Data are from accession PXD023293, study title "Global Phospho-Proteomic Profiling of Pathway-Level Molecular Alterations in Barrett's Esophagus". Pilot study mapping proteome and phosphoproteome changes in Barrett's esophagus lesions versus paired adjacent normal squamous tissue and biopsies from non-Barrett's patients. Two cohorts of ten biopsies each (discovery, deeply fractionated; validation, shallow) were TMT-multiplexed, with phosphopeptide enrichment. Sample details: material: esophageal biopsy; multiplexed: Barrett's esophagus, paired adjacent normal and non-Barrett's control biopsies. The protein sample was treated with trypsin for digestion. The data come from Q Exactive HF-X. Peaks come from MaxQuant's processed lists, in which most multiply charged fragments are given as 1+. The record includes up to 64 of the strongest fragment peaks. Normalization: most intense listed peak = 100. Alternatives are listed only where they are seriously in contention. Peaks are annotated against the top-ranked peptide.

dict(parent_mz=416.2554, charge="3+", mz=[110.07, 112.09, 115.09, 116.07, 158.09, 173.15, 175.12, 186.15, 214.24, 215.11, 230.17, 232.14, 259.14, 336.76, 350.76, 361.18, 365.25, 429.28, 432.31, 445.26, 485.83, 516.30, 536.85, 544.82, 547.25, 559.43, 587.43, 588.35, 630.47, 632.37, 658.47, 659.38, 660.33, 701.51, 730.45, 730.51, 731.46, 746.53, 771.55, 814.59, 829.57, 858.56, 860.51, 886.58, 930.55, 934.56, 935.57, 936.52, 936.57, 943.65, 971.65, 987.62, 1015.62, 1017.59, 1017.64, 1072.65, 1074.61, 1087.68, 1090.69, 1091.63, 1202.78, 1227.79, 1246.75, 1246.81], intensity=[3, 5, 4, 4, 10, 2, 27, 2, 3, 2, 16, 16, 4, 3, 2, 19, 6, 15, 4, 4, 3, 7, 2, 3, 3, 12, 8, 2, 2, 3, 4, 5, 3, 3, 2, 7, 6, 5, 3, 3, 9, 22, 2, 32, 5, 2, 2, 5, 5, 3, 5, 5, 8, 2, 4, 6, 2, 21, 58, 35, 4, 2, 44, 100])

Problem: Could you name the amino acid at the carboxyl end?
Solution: R = arginine.

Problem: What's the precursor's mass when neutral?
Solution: 1245.744 Da, found by subtracting 1.00728 from the m/z and multiplying the difference by 3.

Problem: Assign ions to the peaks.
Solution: 175.12 -> y1, 232.14 -> y2, 361.18 -> y3, 547.25 -> y5, 660.33 -> y6, 587.43 -> b1, 350.76 -> b2 2+, 771.55 -> b3, 886.58 -> b4, 1015.62 -> b5, 158.09 -> y1-NH3, 215.11 -> y2-NH3, 559.43 -> a1, 987.62 -> a5, 1246.75 -> precursor, 112.09 -> imm R-NH3, 230.17 -> whole tag

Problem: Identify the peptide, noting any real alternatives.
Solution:
#1 (tmt)-K(tmt)IADEGR - 0.99

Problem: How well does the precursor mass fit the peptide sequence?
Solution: Error -0.2 ppm vs. calculated m/z 416.2555.

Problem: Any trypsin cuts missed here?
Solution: 1, located after K1.